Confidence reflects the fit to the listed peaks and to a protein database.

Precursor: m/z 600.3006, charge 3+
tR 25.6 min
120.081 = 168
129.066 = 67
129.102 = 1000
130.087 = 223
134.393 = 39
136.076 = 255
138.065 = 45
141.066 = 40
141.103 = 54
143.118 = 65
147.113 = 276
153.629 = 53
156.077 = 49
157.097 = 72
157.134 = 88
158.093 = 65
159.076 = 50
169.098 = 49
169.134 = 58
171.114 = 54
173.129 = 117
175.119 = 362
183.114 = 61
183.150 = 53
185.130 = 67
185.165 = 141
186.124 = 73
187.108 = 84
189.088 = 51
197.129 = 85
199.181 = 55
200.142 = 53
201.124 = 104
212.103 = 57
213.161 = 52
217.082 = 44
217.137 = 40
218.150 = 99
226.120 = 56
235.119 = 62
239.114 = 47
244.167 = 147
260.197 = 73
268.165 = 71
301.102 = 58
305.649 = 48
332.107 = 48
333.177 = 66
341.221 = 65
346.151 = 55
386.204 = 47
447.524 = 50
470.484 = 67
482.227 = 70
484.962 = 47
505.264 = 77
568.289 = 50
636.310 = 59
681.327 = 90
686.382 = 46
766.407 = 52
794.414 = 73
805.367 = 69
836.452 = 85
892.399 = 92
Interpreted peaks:
y1	147.113
y2	218.150
y3	333.177
y5	505.264
y9	805.367
y10	892.399
b4	482.227
b6^2	305.649
b7	681.327
b8	794.414
y1-H2O	129.102
y1-NH3	130.087
y2-H2O	200.142
y2-NH3	201.124
y4-H2O	386.204
Best hit: RMGHAGALISGGADTADAK
Assignment confidence: 0.99
Molecular formula: C73H123N25O26S; Calculated monoisotopic mass: 1797.8792 Da; Precursor error: +0.4 ppm; Explained intensity: 39%; Backbone bonds with an ion: 10 of 18; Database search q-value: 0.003

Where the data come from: Conditions of this sample: organism: wastewater treatment plant microbial community; extract: total protein, tryptic peptides. Peptides were generated by digestion with trypsin. Precursors were fragmented using HCD; instrument: Q Exactive Plus.